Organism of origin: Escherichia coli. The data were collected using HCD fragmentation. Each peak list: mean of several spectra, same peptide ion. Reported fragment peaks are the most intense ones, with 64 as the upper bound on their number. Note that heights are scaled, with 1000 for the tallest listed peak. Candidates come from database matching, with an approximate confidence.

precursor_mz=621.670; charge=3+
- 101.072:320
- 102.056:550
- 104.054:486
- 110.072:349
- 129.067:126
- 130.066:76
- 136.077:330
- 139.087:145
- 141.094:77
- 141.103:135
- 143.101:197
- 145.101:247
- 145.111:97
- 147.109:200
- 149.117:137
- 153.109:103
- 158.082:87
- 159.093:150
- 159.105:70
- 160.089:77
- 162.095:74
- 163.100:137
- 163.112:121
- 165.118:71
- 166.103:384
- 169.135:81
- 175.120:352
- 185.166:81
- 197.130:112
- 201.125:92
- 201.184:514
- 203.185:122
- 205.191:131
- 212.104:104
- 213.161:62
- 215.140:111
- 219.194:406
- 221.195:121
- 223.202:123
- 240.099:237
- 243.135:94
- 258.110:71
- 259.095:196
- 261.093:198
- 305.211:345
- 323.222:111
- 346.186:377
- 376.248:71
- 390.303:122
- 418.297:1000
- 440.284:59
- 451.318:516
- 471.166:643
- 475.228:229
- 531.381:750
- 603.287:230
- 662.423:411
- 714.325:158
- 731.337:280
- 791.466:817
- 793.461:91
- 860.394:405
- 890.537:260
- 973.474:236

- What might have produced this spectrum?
  (+304.21)-IIMEVLEQQEGNR
Match confidence: firm, 99%
Other candidates: -

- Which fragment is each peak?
  * 175.120 = y1
* 346.186 = y3
* 475.228 = y4
* 603.287 = y5
* 731.337 = y6
* 860.394 = y7
* 973.474 = y8
* 418.297 = b1
* 531.381 = b2
* 662.423 = b3
* 791.466 = b4
* 890.537 = b5
* 714.325 = y6-NH3
* 390.303 = a1
* 185.166 = internal-VL-CO
* 213.161 = internal-VL
* 215.140 = internal-LE-CO
* 240.099 = internal-EQ-H2O
* 243.135 = internal-LE
* 258.110 = internal-EQ
* 261.093 = internal-ME
* 101.072 = immonium Q
* 102.056 = immonium E
* 104.054 = immonium M
* 305.211 = intact tag